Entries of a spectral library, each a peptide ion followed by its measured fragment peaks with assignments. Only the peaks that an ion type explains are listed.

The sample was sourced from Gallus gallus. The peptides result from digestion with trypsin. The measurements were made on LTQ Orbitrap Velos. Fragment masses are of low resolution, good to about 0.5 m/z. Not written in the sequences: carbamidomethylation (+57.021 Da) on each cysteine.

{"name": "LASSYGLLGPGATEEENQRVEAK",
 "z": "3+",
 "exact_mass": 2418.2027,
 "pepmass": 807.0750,
 "mass_to_charge": [667.1, 674.5, 675.4, 692.4, 702.6, 770.5, 779.6, 862.5, 864.7, 921.2, 949.7, 973.5, 1031.2, 1074.8, 1102.5, 1103.5, 1118.3, 1153.6],
 "RelativeIntensity": [50, 50, 23, 64, 43, 80, 616, 48, 1000, 257, 987, 43, 237, 225, 65, 33, 306, 54],
 "annotation": ["y11 2+", "b7-H2O", "b7-H2O isotope", "b7", "y12 2+", "y14-H2O 2+", "y14 2+", "b9", "y16 2+", "y17 2+", "y18 2+", "y8", "y19 2+", "y20 2+", "y9", "y9 isotope", "y21 2+", "y22 2+"]}
Estimated confidence: 98%

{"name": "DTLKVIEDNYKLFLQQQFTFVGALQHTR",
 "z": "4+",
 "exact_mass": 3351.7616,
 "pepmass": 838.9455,
 "mass_to_charge": [413.3, 557.5, 654.4, 670.4, 776.1, 782.4, 783.5, 881.6, 882.5, 887.6, 975.3, 1017.6, 1028.8, 1029.7, 1039.5, 1129.8, 1154.4, 1237.0, 1276.6],
 "RelativeIntensity": [132, 194, 215, 162, 238, 1000, 270, 384, 123, 138, 197, 162, 312, 203, 128, 142, 398, 135, 127],
 "annotation": ["y3", "b5", "y5", "b6", "y19 3+ or b19 3+", "y7", "y7 isotope", "y8", "y8 isotope", "y15 2+", "b16 2+", "y17 2+", "y9", "y9 isotope", "b17 2+", "y10", "b19-H2O 2+ or y19-H2O 2+", "b20 2+", "y11"]}
Estimated confidence: 99%

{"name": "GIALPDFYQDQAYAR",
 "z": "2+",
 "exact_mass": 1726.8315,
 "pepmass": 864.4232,
 "mass_to_charge": [327.4, 355.2, 409.3, 480.3, 608.3, 687.5, 714.5, 723.4, 744.1, 834.4, 1014.5, 1015.5, 1161.7, 1162.6, 1276.6, 1277.6, 1373.6, 1374.6, 1482.7],
 "RelativeIntensity": [38, 56, 17, 46, 86, 1000, 38, 78, 356, 37, 135, 72, 51, 34, 31, 29, 834, 465, 21],
 "annotation": ["a4", "b4", "y3", "y4", "y5", "y11 2+", "b7", "y6", "y12 2+", "y7-NH3", "y8", "y8 isotope", "y9", "y9 isotope", "y10", "y10 isotope", "y11", "y11 isotope", "b13"]}
Estimated confidence: 99%